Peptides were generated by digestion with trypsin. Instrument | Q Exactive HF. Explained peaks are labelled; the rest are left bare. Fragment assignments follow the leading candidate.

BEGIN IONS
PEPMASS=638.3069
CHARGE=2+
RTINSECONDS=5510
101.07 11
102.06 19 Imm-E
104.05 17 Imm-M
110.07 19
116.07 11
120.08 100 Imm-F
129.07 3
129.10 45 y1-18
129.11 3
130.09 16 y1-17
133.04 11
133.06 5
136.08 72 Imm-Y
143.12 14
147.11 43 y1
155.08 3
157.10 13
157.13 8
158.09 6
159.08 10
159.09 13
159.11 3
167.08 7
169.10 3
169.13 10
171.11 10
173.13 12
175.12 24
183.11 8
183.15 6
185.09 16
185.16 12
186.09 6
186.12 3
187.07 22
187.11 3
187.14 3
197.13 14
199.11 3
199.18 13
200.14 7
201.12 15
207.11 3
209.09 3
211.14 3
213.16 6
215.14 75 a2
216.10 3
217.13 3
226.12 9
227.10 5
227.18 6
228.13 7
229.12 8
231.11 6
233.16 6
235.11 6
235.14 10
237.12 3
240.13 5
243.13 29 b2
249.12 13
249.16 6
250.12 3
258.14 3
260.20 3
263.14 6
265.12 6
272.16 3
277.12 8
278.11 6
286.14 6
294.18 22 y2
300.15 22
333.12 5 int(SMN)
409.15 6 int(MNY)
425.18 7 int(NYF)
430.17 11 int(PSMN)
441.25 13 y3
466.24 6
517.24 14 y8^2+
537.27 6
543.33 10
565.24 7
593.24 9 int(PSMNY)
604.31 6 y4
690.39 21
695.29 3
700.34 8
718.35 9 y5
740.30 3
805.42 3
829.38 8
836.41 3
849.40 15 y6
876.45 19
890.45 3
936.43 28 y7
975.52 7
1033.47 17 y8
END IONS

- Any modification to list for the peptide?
  No.

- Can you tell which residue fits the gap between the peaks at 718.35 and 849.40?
  The match is methionine (M): gap 131.05, residue mass 131.04.

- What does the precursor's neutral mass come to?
  1274.599 Da. Working: subtract the proton mass 1.00728 from the m/z, then multiply by 2.

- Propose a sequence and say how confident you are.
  {"IEPSMNYFFK": "almost certain, 99%"}

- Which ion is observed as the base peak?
  The peak at m/z 120.08 is assigned to Imm-F, which represents the immonium ion of phenylalanine.

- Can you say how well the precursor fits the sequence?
  That is an error of -1.0 ppm, since the calculated m/z is 638.3075.